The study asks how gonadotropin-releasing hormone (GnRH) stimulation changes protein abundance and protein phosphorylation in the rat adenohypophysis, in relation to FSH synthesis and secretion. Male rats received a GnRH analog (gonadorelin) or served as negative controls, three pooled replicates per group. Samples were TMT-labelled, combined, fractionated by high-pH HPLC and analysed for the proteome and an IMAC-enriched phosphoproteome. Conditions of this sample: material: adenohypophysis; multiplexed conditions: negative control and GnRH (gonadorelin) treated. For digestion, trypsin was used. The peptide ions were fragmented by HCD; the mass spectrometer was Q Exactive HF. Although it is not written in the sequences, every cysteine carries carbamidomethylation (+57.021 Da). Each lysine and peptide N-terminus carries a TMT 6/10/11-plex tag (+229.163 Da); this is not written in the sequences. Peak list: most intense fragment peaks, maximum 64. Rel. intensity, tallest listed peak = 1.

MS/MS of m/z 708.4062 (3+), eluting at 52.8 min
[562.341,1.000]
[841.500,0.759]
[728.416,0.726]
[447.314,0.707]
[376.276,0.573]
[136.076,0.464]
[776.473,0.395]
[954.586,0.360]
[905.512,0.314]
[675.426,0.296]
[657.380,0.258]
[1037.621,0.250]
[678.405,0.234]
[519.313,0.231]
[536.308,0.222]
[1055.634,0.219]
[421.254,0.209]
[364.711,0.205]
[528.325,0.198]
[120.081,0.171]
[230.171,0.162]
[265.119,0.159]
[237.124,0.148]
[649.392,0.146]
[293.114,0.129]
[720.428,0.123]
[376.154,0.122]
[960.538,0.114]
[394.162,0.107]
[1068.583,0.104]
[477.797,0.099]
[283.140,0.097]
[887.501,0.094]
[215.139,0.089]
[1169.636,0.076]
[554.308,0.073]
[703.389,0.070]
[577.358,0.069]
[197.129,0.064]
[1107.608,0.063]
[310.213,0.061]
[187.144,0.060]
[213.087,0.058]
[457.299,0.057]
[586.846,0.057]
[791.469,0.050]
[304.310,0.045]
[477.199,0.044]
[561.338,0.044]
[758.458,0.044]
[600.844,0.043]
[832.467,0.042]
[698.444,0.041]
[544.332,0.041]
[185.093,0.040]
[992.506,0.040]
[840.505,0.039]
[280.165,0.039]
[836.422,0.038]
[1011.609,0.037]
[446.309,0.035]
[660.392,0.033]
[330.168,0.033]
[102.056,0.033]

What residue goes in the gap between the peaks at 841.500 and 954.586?
Measured gap 113.086 versus residue mass 113.084: a match to leucine or isoleucine (L/I).

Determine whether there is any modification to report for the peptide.
No, none to report.

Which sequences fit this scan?
NLAEALLTYETLDAK (99%)

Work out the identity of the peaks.
102.056 (immonium E); 136.076 (immonium Y); 187.144 (int. LT-CO); 197.129 (int. LT-H2O); 215.139 (int. LT); 230.171 (cleaved tag); 237.124 (int. TY-CO); 265.119 (int. TY); 293.114 (int. YE); 330.168 (int. TLD); 376.154 (int. TYE-H2O); 376.276 (y1); 394.162 (int. TYE); 447.314 (y2); 457.299 (b2); 544.332 (y3-H2O); 562.341 (y3); 657.380 (b4); 675.426 (y4); 728.416 (b5); 758.458 (y5-H2O); 776.473 (y5); 841.500 (b6); 887.501 (y6-H2O); 905.512 (y6); 954.586 (b7); 1037.621 (b8-H2O); 1055.634 (b8); 1068.583 (y7); 1169.636 (y8)

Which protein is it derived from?
ATP-dependent zinc metalloprotease YME1L1 (Yme1l1, Q925S8), residues 687 to 701.